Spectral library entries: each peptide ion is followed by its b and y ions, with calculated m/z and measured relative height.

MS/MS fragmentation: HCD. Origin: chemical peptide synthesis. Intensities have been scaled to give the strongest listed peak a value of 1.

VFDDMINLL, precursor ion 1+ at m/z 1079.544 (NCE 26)
948.450(1.00) "b8"
835.365(0.67) "b7"
608.238(0.65) "b5"
721.323(0.61) "b6"
477.198(0.32) "b4"
247.144(0.07) "b2"

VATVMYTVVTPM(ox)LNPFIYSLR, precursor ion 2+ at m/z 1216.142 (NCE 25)
1366.719(1.00) "y11"
1467.766(0.58) "y12"
1566.835(0.56) "y13"
865.449(0.19) "b8"
895.504(0.17) "y7"
538.298(0.16) "y4"
964.517(0.14) "b9"
1665.903(0.13) "y14"
766.380(0.12) "b7"
1766.951(0.11) "y15"
1065.565(0.11) "b10"
502.269(0.08) "b5"
375.235(0.08) "y3"
665.333(0.08) "b6"
1009.547(0.06) "y8"
965.511(0.05) "y16++"
1930.014(0.05) "y16"
371.229(0.05) "b4"
175.119(0.04) "y1"

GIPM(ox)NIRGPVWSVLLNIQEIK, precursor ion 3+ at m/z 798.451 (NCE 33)
798.429(1.00) "b7"
857.509(0.76) "y7"
970.593(0.72) "y8"
744.425(0.57) "y6"
517.298(0.24) "y4"
1156.694(0.22) "y10"
1112.120(0.20) "y19++"
147.113(0.18) "y1"
260.197(0.18) "y2"
171.113(0.13) "b2"
389.239(0.12) "y3"
990.075(0.12) "y17++"
630.382(0.11) "y5"
712.379(0.10) "b13++"
1063.593(0.09) "y18++"
619.329(0.08) "b11++"

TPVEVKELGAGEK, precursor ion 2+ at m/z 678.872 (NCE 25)
628.348(1.00) "y12++"
831.457(0.67) "y8"
579.822(0.60) "y11++"
930.525(0.57) "y9"
1059.568(0.53) "y10"
427.219(0.50) "b4"
526.287(0.40) "b5"
703.362(0.37) "y7"
298.176(0.30) "b3"
1158.636(0.27) "y11"
461.235(0.23) "y5"
199.108(0.22) "b2"
574.320(0.16) "y6"
896.509(0.14) "b8"
1210.631(0.14) "b12"
147.113(0.13) "y1"
654.382(0.11) "b6"
333.177(0.10) "y3"
783.425(0.10) "b7"
605.819(0.09) "b12++"
530.288(0.08) "y10++"
465.766(0.07) "y9++"
1024.567(0.06) "b10"
404.214(0.06) "y4"
276.155(0.06) "y2"
953.530(0.05) "b9"

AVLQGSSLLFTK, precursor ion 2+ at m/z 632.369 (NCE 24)
547.316(1.00) "y10++"
852.483(0.96) "y8"
980.541(0.52) "y9"
1093.625(0.35) "y10"
171.113(0.30) "b2"
284.197(0.22) "b3"
490.774(0.15) "y9++"
795.461(0.13) "y7"
395.229(0.13) "y3"
412.255(0.12) "b4"
248.160(0.09) "y2"
708.429(0.08) "y6"
508.313(0.07) "y4"
869.509(0.04) "b9"
596.850(0.04) "y11++"
469.277(0.03) "b5"
621.397(0.03) "y5"
1016.578(0.03) "b10"
147.113(0.03) "y1"
756.425(0.02) "b8"
556.309(0.02) "b6"
1117.625(0.01) "b11"
643.341(0.01) "b7"

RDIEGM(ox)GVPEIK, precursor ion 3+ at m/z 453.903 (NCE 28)
486.292(1.00) "y4"
571.283(0.48) "b5"
775.340(0.35) "b7"
642.382(0.27) "y6"
260.197(0.25) "y2"
514.262(0.15) "b4"
359.663(0.13) "b6++"
718.319(0.13) "b6"
385.219(0.09) "b3"
243.650(0.09) "y4++"
388.174(0.07) "b7++"
147.113(0.06) "y1"
272.135(0.03) "b2"
874.409(0.03) "b8"
585.361(0.03) "y5"
846.439(0.03) "y8"
286.145(0.03) "b5++"
389.239(0.02) "y3"
257.635(0.02) "b4++"
395.212(0.01) "y7++"
789.417(0.01) "y7"
1100.504(0.01) "b10"
293.184(0.01) "y5++"

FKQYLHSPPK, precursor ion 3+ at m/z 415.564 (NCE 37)
244.166(1.00) "y2"
341.218(0.50) "y3"
147.113(0.23) "y1"
428.250(0.14) "y4"
276.171(0.06) "b2"
404.229(0.06) "b3"
409.221(0.04) "b6++"
567.293(0.03) "b4"
680.377(0.03) "b5"
283.158(0.03) "y5++"
565.309(0.03) "y5"
678.393(0.03) "y6"
841.457(0.02) "y7"
171.113(0.02) "y3++"
452.737(0.02) "b7++"
421.232(0.01) "y7++"

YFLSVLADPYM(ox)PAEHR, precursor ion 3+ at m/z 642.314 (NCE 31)
609.310(1.00) "y5"
311.139(0.71) "b2"
508.735(0.71) "y8++"
1016.462(0.57) "y8"
610.324(0.30) "b5"
756.346(0.21) "y6"
312.178(0.20) "y2"
1131.489(0.19) "y9"
1202.526(0.17) "y10"
566.248(0.16) "y9++"
658.309(0.14) "y11++"
601.767(0.11) "y10++"
175.119(0.10) "y1"
919.409(0.09) "y7"
305.159(0.08) "y5++"
424.223(0.08) "b3"
378.677(0.07) "y6++"
1315.610(0.06) "y11"
751.359(0.06) "y13++"
512.258(0.06) "y4"
441.220(0.05) "y3"
511.255(0.05) "b4"
707.843(0.05) "y12++"
909.472(0.04) "b8"
807.901(0.04) "y14++"
1316.623(0.03) "b11"
460.208(0.03) "y7++"
1169.588(0.02) "b10"
881.435(0.02) "y15++"